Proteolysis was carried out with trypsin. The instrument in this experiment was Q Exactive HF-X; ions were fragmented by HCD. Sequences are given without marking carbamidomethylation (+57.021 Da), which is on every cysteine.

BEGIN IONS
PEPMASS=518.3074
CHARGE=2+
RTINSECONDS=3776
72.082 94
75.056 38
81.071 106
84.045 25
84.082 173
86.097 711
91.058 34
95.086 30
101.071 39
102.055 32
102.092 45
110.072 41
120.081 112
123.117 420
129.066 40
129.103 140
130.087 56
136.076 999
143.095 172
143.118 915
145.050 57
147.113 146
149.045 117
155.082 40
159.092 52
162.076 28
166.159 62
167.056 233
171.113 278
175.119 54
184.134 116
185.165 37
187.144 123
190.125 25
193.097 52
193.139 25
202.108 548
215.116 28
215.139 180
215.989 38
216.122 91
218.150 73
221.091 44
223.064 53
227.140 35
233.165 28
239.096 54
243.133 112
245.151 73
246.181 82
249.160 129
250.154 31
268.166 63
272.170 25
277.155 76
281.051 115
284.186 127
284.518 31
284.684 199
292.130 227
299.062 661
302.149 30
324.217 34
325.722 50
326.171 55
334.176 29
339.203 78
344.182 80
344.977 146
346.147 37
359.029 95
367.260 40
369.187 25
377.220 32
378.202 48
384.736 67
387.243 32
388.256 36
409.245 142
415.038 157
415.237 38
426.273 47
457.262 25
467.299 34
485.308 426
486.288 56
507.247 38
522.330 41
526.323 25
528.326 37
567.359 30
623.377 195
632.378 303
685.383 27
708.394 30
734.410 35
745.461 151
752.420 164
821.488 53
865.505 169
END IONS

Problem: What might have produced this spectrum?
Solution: GILETIYVK (0.99)

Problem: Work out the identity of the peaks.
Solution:
72.082 imm. V
84.045 imm. E-H2O
84.082 imm. K-NH3
86.097 imm. L/I
102.055 imm. E
129.103 y1-H2O
130.087 y1-NH3
136.076 imm. Y
143.118 a2
147.113 y1
171.113 b2
246.181 y2
326.171 int(LET-H2O)
344.182 int(LET)
378.202 int(TIY)
409.245 y3
507.247 int(ETIY)
522.330 y4
623.377 y5
734.410 y6-H2O
752.420 y6
865.505 y7
Further peaks fit a co-eluting peptide: AGYLFPGIAK (2+), giving b2 129.066, y2 218.150, b3 292.130, y4 388.256, y5 485.308, y6 632.378, y7 745.461